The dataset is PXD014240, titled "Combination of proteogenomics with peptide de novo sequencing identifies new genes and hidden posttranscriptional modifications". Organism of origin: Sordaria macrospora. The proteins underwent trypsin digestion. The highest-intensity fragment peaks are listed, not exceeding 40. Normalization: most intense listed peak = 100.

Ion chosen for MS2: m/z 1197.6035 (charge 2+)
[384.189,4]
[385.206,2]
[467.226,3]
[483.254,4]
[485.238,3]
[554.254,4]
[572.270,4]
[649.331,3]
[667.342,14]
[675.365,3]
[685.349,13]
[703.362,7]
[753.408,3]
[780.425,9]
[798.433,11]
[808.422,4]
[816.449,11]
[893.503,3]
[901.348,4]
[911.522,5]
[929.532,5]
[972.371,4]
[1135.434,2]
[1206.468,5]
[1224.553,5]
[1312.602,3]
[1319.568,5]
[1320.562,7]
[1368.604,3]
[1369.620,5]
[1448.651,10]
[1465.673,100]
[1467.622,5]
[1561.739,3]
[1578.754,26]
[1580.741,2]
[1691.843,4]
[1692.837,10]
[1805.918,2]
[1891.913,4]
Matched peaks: 808.42 (y8) | 1224.55 (y12) | 1368.60 (y14 +GS) | 1465.67 (y15 +P) | 1578.75 (y16 +L) | 1691.84 (y17 +I) | 703.36 (b8) | 816.45 (b9 +I) | 929.53 (b10 +L) | 1448.65 (y15-NH3) | 1561.74 (y16-NH3) | 384.19 (b5-H2O) | 485.24 (b6-H2O) | 572.27 (b7-H2O) | 685.35 (b8-H2O) | 798.43 (b9-H2O) | 911.52 (b10-H2O) | 675.37 (a8)
Ranking: {"SGGVTTSLILPGSGNNMGGEAYAIK": 0.90}
Modifications: none | Formula: C102H168N28O36S | Mass error: +1.2 ppm | Matched intensity: 68% | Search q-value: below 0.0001 | Protein match: Amidohydrolase-related domain-containing protein (SMACR_09539, A0A8S9A0V4) | Protein positions: 228-252 | Protein's organism: Sordaria macrospora | Neutral mass: 2393.192 Da